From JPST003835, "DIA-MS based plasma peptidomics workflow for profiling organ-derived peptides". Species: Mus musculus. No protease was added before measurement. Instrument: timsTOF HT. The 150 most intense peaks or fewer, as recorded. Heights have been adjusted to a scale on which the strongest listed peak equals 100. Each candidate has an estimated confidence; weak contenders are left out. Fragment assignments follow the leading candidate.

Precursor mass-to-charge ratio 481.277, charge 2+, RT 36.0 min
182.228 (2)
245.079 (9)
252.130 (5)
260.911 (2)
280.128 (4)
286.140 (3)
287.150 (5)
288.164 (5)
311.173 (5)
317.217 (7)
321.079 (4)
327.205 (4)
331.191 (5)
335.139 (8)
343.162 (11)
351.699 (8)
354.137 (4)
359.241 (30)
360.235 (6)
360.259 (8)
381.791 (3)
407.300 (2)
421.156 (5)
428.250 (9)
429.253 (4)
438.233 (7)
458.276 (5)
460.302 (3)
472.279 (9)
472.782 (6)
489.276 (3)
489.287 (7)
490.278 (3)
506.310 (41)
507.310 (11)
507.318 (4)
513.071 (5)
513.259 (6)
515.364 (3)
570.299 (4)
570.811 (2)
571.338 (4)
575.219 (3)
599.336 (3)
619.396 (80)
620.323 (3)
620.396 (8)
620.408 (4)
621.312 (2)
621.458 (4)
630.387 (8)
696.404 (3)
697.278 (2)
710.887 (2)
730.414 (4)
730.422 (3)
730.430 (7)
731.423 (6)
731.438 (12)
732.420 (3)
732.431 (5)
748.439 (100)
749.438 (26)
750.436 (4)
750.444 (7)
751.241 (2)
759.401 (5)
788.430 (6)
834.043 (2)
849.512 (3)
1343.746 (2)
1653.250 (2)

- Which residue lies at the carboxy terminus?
  Leucine or isoleucine, i.e. L/I.

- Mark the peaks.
  359.241 y3 +RAL, 506.310 y4 +F, 619.396 y5 +L, 748.439 y6 +E, 343.162 b4, 489.287 y4-NH3, 730.422 y6-H2O, 438.233 b5-H2O, 286.140 int. GVE, 507.310 y4 iso1, 507.318 y4 iso1, 620.396 y5 iso1, 749.438 y6 iso1, 750.436 y6 iso2, 750.444 y6 iso2

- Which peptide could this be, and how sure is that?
  GGVELFRAL, probability 0.99

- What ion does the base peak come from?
  That's y6 at m/z 748.439, in other words the last 6 residues (ELFRAL), charge 1+.